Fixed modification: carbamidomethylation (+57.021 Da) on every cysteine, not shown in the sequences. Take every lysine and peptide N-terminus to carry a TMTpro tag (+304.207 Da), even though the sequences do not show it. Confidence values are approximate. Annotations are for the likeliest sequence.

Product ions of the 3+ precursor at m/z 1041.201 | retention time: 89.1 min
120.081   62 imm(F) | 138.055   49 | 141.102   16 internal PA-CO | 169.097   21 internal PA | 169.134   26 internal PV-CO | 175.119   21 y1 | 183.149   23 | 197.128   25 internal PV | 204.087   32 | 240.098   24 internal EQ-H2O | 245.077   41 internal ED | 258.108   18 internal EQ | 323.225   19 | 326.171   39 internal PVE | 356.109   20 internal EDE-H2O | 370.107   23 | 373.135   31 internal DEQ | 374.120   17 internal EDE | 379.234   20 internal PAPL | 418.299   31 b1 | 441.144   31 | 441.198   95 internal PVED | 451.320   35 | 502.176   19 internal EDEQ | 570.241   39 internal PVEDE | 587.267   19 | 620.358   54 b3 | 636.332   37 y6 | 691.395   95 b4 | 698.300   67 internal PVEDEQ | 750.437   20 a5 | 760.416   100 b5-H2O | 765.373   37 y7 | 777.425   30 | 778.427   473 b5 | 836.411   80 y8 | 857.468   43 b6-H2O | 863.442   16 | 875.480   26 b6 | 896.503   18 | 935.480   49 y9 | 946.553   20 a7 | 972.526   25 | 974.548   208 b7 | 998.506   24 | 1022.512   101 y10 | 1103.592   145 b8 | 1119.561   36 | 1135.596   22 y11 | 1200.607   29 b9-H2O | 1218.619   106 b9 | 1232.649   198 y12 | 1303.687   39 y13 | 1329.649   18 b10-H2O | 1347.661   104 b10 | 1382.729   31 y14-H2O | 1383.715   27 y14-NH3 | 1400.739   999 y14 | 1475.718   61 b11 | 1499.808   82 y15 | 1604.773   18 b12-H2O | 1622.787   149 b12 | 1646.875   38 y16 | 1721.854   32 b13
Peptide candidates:
1) LSDASPVEDEQFVPAPLSVAETSSSVR (prob. 0.99)
Mods: only the fixed ones; Theoretical neutral mass: 3120.5787 Da; Share of listed intensity explained: 91%; Bonds covered: 21 of 26; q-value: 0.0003; Protein's organism: Rattus norvegicus; Precursor neutral mass: 3120.581 Da

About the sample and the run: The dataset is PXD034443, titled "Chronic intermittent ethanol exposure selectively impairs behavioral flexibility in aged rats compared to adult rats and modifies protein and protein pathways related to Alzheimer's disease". The sample was sourced from Rattus norvegicus. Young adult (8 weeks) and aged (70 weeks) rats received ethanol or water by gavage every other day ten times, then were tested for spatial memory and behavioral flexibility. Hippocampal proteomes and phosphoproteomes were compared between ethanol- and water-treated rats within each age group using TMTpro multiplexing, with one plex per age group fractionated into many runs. Sample details: material: hippocampus; time: young adult (8 weeks old at start); tmt mix: ethanol gavage and water gavage rats; fraction: 15. Digested with trypsin. Run on Q Exactive HF.